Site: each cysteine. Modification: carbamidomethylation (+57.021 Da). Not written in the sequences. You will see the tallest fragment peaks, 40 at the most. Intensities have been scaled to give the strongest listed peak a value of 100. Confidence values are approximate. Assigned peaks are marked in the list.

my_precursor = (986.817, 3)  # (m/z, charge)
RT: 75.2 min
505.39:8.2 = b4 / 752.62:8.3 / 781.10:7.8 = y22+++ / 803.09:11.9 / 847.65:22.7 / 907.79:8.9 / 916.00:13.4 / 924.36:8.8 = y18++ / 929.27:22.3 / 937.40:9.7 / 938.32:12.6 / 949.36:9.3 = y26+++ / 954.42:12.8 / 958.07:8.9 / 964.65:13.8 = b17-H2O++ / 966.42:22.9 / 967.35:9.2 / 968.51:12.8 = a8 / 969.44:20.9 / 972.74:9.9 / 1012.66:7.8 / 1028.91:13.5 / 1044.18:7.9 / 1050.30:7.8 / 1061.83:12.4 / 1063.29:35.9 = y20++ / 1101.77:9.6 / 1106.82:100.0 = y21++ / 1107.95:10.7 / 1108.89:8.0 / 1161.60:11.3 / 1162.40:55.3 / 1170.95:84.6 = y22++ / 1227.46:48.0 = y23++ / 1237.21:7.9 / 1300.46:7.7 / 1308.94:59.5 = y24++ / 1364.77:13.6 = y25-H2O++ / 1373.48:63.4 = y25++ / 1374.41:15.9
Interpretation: IVEYLQSYDEITAM(+15.99)TGDGVN(+0.98)DAPALKK
Reliability: about even, 55%
Also possible: IVEYLQ(+0.98)SYDEITAM(+15.99)TGDGVNDAPALKK - less likely, 15%
Localization is not certain.
Neutral mass: 2957.429 Da

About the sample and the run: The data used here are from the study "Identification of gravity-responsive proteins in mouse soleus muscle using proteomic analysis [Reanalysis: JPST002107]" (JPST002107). The sample is from Mus musculus. Proteins were digested with trypsin. Data were collected with CID fragmentation on LTQ Orbitrap Elite. Fragment masses are of low resolution, good to about 0.5 m/z.